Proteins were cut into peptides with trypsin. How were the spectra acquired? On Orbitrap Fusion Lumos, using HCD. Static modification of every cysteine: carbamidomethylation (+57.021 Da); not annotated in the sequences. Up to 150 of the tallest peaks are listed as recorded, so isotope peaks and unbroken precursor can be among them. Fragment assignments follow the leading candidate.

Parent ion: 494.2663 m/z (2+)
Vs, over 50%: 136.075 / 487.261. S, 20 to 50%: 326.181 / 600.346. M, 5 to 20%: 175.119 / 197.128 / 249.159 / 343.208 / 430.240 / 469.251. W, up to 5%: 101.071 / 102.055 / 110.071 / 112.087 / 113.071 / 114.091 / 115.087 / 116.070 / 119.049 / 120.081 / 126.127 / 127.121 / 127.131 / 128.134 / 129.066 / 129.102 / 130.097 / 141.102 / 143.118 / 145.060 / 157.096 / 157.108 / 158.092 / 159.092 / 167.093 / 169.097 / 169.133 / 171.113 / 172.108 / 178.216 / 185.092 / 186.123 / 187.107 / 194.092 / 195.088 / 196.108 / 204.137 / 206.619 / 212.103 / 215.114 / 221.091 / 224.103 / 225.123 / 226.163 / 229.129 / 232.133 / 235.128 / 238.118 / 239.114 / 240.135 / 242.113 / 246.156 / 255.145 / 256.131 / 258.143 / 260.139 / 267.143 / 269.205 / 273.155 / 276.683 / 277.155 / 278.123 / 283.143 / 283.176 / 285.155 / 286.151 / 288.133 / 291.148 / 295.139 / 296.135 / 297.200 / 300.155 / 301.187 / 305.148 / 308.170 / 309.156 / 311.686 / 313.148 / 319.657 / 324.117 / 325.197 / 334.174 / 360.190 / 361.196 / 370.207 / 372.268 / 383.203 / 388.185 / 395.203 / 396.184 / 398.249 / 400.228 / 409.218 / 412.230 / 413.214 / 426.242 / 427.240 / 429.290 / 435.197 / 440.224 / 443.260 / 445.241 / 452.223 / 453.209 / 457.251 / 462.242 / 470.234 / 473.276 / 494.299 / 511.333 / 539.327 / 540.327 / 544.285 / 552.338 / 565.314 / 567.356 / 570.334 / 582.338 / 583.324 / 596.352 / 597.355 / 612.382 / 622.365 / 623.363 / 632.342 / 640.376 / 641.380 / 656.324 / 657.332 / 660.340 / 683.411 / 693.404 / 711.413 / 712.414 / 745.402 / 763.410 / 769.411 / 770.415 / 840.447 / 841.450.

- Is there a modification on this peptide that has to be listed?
  Yes: cyclisation to pyroglutamate on the N-terminus.

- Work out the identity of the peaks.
  imm(Q) = 101.071, imm(R-NH3) = 112.087, imm(Y) = 136.075, int PA-CO = 141.102, int IG-CO = 143.118, int GS = 145.060, int SP-CO = 157.096, y1-H2O = 157.108, y1-NH3 = 158.092, int PA = 169.097, int IG = 171.113, y1 = 175.119, int SP = 185.092, a2 = 197.128, y4-H2O 2+ = 206.619, int GSP-H2O = 224.103, b2 = 225.123, y2-NH3 = 229.129, y5-H2O 2+ = 235.128, int SPA-H2O = 238.118, int IGS-H2O = 240.135, int GSP = 242.113, y2 = 246.156, int IY-CO = 249.159, int SPA = 256.131, int IGS = 258.143, int IY = 277.155, int GSPA = 313.148, y3-H2O = 325.197, y3-NH3 = 326.181, int YIG = 334.174, y3 = 343.208, a3 = 360.190, a3 iso1 = 361.196, b3 = 388.185, y4-H2O = 412.230, y4-NH3 = 413.214, y4 = 430.240, y5-H2O = 469.251, y5-NH3 = 470.234, y5 = 487.261, y6-H2O = 582.338, y6-NH3 = 583.324, y6 = 600.346, y7-H2O = 745.402, y7 = 763.410

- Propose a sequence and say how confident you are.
  (-17.03)-QIYIGSPAR
Confidence in the match: 99%

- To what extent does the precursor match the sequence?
  Calculated m/z: 494.2665; error: -0.5 ppm.

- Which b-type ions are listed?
  b2 and b3.